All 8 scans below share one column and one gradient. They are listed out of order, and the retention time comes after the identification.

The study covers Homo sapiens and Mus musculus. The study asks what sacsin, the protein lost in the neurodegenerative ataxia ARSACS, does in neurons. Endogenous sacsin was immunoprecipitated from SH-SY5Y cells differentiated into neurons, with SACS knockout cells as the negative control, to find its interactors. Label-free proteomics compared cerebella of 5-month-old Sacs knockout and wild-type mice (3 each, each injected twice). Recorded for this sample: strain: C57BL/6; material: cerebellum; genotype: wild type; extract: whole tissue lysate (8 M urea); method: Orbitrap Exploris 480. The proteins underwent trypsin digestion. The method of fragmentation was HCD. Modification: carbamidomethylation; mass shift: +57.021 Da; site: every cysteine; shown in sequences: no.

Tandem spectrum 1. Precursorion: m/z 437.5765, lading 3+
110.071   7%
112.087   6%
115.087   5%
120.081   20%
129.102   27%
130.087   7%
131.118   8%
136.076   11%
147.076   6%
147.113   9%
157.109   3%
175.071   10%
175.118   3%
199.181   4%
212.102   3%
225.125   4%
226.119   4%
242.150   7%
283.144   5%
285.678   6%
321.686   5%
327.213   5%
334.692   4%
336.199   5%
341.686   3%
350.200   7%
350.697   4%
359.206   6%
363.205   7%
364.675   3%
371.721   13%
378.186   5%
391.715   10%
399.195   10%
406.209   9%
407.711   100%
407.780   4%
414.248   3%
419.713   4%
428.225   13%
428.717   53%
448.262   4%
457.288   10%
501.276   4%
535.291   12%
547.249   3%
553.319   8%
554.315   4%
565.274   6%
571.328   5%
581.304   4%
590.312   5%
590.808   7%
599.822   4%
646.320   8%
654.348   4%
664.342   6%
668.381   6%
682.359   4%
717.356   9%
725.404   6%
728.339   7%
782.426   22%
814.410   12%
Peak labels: y1 +K 147.11 | y4 +PGR 457.29 | y5 +N 571.33 | y6 +P 668.38 | y6^2 334.69 | y7 +G 725.40 | y7^2 363.21 | y8 +G 782.43 | y8^2 391.72 | y9^2 +I 448.26 | y11^2 +SS 535.29 | b2 +IQ 242.15 | y1-H2O 129.10 | y1-NH3 130.09 | y12-H2O^2 590.31 | y12-NH3^2 590.81 | b2-NH3 225.13 | internal GGP 212.10 | imm R-NH3 112.09
Proposed peptide: IQSSIGGPNPGRK
Chance of being right: 99%
tR = 18.0 min

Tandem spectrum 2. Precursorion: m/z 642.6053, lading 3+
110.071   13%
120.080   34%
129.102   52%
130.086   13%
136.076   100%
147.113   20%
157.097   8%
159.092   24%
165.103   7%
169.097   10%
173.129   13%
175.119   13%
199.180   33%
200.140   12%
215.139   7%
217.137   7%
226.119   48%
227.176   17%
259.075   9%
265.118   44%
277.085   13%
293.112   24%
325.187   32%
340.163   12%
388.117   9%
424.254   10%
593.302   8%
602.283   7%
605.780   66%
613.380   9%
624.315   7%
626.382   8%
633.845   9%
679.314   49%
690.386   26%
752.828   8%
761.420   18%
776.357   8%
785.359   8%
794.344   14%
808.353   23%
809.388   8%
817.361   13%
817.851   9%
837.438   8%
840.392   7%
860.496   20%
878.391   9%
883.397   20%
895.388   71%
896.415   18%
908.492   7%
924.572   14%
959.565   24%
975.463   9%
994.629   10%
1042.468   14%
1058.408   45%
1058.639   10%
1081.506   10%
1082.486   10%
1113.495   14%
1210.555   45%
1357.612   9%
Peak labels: y1 +K 147.11 | y5 679.31 | y5^2 340.16 | y6 +D 794.34 | y7 +T 895.39 | y8 +F 1042.47 | y9 +A 1113.50 | y10 +P 1210.56 | y10^2 605.78 | y11 +F 1357.61 | y12^2 +M(ox) 752.83 | y13^2 +E 817.36 | b2 +YE 293.11 | y1-H2O 129.10 | y1-NH3 130.09 | y13-H2O^2 808.35 | a2 265.12 | internal PA 169.10 | internal EM(ox)-H2O 259.08 | internal EM(ox) 277.09 | imm F 120.08 | imm Y 136.08
Proposed peptide: YEEM(ox)FPAFTDSRECK
Chance of being right: 99%
tR = 40.4 min

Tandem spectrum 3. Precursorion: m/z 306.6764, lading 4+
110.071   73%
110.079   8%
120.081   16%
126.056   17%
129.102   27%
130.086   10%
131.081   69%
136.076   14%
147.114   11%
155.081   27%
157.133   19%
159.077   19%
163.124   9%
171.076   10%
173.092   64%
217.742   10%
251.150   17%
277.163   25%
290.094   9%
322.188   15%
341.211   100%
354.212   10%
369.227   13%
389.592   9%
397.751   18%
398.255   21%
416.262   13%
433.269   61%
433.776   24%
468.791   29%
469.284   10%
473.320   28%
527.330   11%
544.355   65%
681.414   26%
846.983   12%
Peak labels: y1 +K 147.11 | y4 +GLR 473.32 | y5 +A 544.36 | y6 +H 681.41 | y6^2 341.21 | y7^2 +L 397.75 | y8^2 +A 433.27 | y9^2 +A 468.79 | y1-H2O 129.10 | y1-NH3 130.09 | y5-NH3 527.33 | a2 173.09 | internal SA-CO 131.08 | internal SA 159.08 | internal LH 251.15 | internal ALH 322.19 | imm H 110.07
Proposed peptide: AESAALHAGLRK
Chance of being right: 99%
tR = 16.8 min

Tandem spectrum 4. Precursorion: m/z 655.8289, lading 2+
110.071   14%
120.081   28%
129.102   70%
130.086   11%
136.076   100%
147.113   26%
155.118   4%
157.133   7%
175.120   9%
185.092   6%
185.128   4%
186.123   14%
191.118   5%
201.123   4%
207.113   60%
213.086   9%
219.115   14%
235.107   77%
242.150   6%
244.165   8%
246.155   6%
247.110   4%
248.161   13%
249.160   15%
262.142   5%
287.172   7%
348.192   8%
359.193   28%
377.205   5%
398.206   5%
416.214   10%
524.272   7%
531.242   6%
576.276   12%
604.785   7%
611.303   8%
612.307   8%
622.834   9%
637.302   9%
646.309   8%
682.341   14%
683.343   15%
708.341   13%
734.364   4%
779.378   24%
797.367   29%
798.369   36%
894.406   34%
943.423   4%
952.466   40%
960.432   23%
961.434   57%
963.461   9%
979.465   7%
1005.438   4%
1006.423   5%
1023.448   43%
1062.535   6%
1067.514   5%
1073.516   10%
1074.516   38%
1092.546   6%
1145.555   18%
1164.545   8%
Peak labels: y1 +K 147.11 | y2 +D 262.14 | y3 +P 359.19 | y7 979.47 | y8 +I 1092.55 | b2 +FA 219.12 | b7 952.47 | b9 +PD 1164.55 | y1-H2O 129.10 | y1-NH3 130.09 | a2 191.12 | imm F 120.08 | imm Y 136.08
Proposed peptide: FAIYRWDPDK
Chance of being right: 99%
Probable co-eluting peptide: YALYDASFETK, charge 2, m/z 654.31; its peaks: b2 235.11 | y2 248.16 | b3 348.19 | y3 377.21 | y4 524.27 | y5 611.30 | y6 682.34 | y7 797.37 | y8 960.43 | y9 1073.52
tR = 46.3 min

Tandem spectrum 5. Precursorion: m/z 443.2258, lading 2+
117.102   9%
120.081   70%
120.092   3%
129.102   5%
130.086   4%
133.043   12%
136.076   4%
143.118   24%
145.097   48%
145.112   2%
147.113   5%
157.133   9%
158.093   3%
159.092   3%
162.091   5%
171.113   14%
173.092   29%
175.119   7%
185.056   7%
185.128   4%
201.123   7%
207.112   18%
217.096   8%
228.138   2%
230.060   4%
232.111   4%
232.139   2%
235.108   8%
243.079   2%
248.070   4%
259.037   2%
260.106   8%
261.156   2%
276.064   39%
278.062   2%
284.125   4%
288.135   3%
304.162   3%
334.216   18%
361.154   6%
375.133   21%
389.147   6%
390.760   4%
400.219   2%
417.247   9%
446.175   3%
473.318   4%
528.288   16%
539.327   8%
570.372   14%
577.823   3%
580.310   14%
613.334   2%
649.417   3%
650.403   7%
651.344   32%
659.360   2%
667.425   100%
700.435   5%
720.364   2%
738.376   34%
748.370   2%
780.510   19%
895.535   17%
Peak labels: y1 +R 175.12 | y2 +E 304.16 | y3 +L 417.25 | y4 +Y 580.31 | y5 +A 651.34 | y6 +S 738.38 | b2 +FS 235.11 | y1-NH3 158.09 | y3-NH3 400.22 | y6-H2O 720.36 | b2-H2O 217.10 | b3-H2O 288.14 | a2 207.11 | imm F 120.08 | imm Y 136.08
Proposed peptide: FSAYLER
Chance of being right: 99%
Probable co-eluting peptide: VAVCDIPPRGLK, charge 3, m/z 442.25; its peaks: y1 147.11 | b2 171.11 | y4 473.32 | y5 570.37 | y6 667.43 | y7 780.51 | y8 895.54
tR = 30.2 min

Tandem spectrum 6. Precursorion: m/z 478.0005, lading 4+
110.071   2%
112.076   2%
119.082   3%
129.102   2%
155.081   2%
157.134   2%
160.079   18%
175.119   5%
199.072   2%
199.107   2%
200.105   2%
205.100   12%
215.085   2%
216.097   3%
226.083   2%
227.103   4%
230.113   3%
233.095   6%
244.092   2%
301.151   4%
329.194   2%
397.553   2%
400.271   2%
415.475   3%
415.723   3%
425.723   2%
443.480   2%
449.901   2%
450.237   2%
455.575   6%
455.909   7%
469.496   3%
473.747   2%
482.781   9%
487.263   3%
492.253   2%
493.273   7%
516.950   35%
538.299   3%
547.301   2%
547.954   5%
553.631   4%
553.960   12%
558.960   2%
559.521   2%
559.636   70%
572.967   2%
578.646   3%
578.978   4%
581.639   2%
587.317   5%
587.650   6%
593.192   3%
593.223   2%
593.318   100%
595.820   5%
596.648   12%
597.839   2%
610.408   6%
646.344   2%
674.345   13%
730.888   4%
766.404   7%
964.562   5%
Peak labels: y1 +R 175.12 | y3 +PG 329.19 | y5 +AS 487.26 | y9^2 492.25 | y12^3 +PRQ 455.58 | y13^3 +L 493.27 | y14^3 +A 516.95 | y15^3 +Q 559.64 | y16^3 +T 593.32 | b2 +MT 233.10 | y4-NH3^2 200.11 | y12-NH3^2 674.35 | y13-NH3^2 730.89 | y14-NH3^2 766.40 | b2-H2O 215.09 | a2 205.10 | precursor-NH3^4 473.75 | internal PG 155.08 | internal TQ 230.11 | internal TQA 301.15 | y12^3 M+1 455.91
Proposed peptide: MTQALPRQPQRDASPGR
Chance of being right: 99%
tR = 19.6 min

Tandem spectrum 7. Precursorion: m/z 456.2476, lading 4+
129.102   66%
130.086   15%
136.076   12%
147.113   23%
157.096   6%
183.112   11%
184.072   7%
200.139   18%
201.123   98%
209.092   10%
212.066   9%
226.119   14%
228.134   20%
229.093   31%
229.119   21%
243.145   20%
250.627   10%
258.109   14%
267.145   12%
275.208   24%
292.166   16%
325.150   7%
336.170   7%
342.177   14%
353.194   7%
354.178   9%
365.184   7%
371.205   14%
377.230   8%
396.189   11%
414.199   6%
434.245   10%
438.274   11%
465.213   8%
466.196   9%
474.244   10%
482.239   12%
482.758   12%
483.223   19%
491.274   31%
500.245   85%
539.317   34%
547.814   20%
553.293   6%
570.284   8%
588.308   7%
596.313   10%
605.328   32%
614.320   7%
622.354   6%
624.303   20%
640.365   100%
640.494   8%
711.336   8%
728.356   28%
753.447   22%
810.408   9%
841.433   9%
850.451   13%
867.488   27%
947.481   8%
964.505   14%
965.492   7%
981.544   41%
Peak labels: y1 +K 147.11 | y2 +K 275.21 | y3 +Y 438.27 | y4 +T 539.32 | y5 +T 640.37 | y6 +I 753.45 | y6^2 377.23 | y7 +N 867.49 | y7^2 434.25 | y8 +N 981.54 | y8^2 491.27 | y9^2 +I 547.81 | y10^2 +D 605.33 | b2 +NK 243.15 | b3 +Q 371.21 | b4 +E 500.25 | b4^2 250.63 | b6 +LD 728.36 | b7 +I 841.43 | y1-H2O 129.10 | y1-NH3 130.09 | y5-H2O 622.35 | y8-NH3 964.51 | y8-NH3^2 482.76 | b2-NH3 226.12 | b3-H2O 353.19 | b3-NH3 354.18 | b4-H2O 482.24 | b4-NH3 483.22 | b5-NH3 596.31 | b6-NH3 711.34 | internal IN-CO 200.14 | internal LD-CO 201.12 | internal IN 228.13 | internal NN 229.09 | internal LD 229.12 | internal QE 258.11 | internal YK 292.17 | internal INN 342.18 | imm Y 136.08
Proposed peptide: NKQELDINNITTYKK
Chance of being right: 99%
tR = 31.4 min

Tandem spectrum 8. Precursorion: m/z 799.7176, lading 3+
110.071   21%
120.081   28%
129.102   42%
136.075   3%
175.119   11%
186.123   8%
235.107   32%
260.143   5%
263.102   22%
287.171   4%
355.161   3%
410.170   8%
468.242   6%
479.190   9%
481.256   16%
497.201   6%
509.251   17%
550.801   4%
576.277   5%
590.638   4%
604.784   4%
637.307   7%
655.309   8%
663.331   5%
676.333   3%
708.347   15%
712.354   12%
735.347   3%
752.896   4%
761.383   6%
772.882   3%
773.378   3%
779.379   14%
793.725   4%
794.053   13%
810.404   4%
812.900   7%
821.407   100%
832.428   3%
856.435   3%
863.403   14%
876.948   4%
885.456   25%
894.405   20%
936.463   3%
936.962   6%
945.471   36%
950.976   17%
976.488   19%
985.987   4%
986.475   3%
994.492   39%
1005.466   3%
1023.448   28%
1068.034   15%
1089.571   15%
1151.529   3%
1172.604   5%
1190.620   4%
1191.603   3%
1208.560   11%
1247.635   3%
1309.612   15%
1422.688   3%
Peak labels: y1 +R 175.12 | y9^2 550.80 | y12^2 +EWE 772.88 | y13^2 +P 821.41 | y14^2 +K 885.46 | y15^2 +M 950.98 | y16^2 +S 994.49 | y16^3 663.33 | y17^2 +F 1068.03 | y17^3 712.35 | b2 +DF 263.10 | b3 +F 410.17 | b4 +S 497.20 | y7-NH3 856.44 | y13-NH3^2 812.90 | y14-NH3^2 876.95 | y16-NH3^2 985.99 | b4-H2O 479.19 | a2 235.11 | internal MK 260.14 | imm F 120.08 | y12^2 M+1 773.38
Proposed peptide: DFFSMKPEWENLNQSNVRR
Chance of being right: 99%
tR = 58.1 min